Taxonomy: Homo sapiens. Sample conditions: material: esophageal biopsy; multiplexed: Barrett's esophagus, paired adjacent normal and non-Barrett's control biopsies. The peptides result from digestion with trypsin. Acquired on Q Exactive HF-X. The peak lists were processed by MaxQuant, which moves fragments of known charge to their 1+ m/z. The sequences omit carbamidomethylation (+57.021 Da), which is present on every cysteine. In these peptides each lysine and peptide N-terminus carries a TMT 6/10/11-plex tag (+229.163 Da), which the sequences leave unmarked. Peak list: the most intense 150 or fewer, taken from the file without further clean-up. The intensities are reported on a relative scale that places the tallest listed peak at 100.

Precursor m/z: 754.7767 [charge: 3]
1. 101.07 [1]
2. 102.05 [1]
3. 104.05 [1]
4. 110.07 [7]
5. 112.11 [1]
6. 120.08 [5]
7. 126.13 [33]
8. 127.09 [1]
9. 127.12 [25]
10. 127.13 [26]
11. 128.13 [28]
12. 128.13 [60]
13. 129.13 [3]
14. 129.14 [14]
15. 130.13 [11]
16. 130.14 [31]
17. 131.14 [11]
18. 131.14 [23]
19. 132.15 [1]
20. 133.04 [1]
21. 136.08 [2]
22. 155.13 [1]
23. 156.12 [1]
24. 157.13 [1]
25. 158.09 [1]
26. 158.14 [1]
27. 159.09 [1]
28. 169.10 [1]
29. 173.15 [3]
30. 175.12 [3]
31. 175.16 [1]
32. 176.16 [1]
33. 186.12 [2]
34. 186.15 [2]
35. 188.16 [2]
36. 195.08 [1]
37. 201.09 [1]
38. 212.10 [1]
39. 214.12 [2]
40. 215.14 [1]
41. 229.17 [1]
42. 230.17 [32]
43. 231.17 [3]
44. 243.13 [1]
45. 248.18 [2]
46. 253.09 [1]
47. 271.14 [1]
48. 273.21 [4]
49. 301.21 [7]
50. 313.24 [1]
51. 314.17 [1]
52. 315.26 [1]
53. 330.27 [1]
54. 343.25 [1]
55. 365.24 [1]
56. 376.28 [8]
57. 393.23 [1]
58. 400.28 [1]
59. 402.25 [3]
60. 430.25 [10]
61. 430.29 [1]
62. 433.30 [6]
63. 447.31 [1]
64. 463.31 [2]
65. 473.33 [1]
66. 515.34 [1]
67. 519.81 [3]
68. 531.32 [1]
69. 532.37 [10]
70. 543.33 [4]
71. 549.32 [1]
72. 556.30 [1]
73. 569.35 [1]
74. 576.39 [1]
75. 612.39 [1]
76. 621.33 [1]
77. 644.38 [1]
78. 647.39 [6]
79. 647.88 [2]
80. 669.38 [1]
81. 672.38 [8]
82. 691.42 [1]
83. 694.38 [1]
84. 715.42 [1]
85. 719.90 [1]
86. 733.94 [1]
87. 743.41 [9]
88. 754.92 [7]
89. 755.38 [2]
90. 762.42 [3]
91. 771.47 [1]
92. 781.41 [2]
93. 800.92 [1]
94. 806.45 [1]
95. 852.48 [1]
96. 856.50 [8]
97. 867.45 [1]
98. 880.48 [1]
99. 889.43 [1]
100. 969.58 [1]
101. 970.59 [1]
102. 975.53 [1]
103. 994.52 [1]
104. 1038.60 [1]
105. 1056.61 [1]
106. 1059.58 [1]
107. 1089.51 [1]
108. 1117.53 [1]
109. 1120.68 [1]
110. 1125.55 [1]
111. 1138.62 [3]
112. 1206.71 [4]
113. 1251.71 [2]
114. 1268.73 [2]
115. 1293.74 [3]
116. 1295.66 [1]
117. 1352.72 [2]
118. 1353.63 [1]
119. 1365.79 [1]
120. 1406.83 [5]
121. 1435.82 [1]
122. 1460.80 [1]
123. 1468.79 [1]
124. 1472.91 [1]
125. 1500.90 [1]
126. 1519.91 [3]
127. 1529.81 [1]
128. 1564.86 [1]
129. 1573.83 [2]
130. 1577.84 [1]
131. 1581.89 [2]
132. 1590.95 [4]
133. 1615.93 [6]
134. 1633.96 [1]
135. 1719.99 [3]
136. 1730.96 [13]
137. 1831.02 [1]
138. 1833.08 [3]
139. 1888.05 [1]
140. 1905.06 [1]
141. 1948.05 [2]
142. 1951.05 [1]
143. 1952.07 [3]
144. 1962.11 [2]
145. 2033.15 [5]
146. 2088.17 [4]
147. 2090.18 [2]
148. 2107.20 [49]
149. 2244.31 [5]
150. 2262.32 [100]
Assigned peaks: y1+ +K 376.28; y2+ +G 433.30; y3+ +V 532.37; y4+ +D 647.39; y5+ +D 762.42; y7+ +SK 1206.71; y8+ +S 1293.74; y9+ +L 1406.83; y10+ +L 1519.91; y11+ +A 1590.95; y12+ +E 1719.99; y13+ +L 1833.08; y14+ +E 1962.11; b1+ +A 301.21; b2+ +E 430.25; b3+ +L 543.33; b4+ +E 672.38; b5+ +A 743.41; b6+ +L 856.50; b7+ +L 969.58; b8+ +S 1056.61; b10+ +SK 1500.90; b11+ +D 1615.93; b12+ +D 1730.96; b8-H2O+ 1038.60; a1+ 273.21; a2+ 402.25; a3+ 515.34; a4+ 644.38; a5+ 715.42; a10+ 1472.91; p+ 2262.32; internal LEA 314.17; immonium E 102.05; intact tag 230.17; tag reporter 126.13; tag reporter 127.12; tag reporter 127.13; tag reporter 128.13; tag reporter 128.13; tag reporter 129.13; tag reporter 129.14; tag reporter 130.13; tag reporter 130.14; tag reporter 131.14; tag reporter 131.14; tag reporter 13C 132.15; intact tag 13C 231.17; b7+ 13C 970.59
Top hit: AELEALLSSKDDVGK
Confidence: 99%
Bonds covered: 13 of 14 | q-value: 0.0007 | Source protein: Myosin-14 (MYH14, Q7Z406) | Protein positions: 1528-1542 | Species: Homo sapiens | Precursor neutral mass: 2261.308 Da | Order not fixed by the main ion series: S9-K10